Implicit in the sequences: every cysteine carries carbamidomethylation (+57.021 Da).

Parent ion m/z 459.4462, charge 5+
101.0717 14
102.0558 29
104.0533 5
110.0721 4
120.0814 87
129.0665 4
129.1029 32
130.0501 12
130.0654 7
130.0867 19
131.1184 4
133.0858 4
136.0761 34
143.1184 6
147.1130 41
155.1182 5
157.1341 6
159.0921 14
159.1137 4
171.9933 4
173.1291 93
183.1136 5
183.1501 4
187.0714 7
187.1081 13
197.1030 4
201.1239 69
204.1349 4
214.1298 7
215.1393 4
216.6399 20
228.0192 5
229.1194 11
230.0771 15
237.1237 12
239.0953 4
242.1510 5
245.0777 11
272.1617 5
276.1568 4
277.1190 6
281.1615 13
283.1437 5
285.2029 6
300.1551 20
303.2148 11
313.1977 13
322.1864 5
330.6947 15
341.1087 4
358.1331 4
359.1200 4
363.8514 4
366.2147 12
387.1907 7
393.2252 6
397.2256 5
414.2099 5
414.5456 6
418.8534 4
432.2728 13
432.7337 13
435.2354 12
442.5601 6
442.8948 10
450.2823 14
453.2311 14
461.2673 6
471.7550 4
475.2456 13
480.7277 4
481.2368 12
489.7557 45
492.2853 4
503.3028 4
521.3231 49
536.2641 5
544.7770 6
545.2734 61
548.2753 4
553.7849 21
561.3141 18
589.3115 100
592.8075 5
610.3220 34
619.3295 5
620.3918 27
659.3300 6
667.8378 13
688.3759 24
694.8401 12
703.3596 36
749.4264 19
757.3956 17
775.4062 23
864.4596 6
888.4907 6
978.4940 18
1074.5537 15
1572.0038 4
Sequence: GRVFEVSLADLQNDEVAFRK
Est. probability: 0.99
Could also be: n/a
PTMs: none
Monoisotopic mass: 2292.1862 Da
Mass error: +3.6 ppm
Bonds covered: 17 of 19
Stretches of unproven order: G1-R2, F4-E5
Fragment annotation:
mz,ion
147.1130,y1
303.2148,y2
450.2823,y3
521.3231,y4
620.3918,y5
749.4264,y6
864.4596,y7
432.7337,y7++
978.4940,y8
489.7557,y8++
553.7849,y9++
610.3220,y10++
667.8378,y11++
703.3596,y12++
214.1298,b2
313.1977,b3
589.3115,b5
688.3759,b6
775.4062,b7
888.4907,b8
1074.5537,b10
129.1029,y1-H2O
130.0867,y1-NH3
432.2728,y3-H2O
366.2147,y6-H2O++
481.2368,y8-NH3++
544.7770,y9-H2O++
545.2734,y9-NH3++
659.3300,y11-NH3++
694.8401,y12-NH3++
197.1030,b2-NH3
757.3956,b7-H2O
471.7550,b9-NH3++
285.2029,a3
561.3141,a5
159.1137,internal VS-CO
173.1291,internal SL-CO
183.1136,internal SL-H2O
187.0714,internal AD
187.1081,internal VS
201.1239,internal SL
229.1194,internal EV
230.0771,internal ND
242.1510,internal LQ
245.0777,internal DE
272.1617,internal SLA
277.1190,internal FE
300.1551,internal LAD
341.1087,internal NDE-H2O
358.1331,internal QND
359.1200,internal NDE
101.0717,Q immonium
102.0558,E immonium
120.0814,F immonium

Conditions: Derived from Homo sapiens. The sample: material: colorectal tissue, microdissected cells (FFPE); clinical group: normal mucosa. The peptides come from proteins digested with trypsin. Dissociation method: HCD.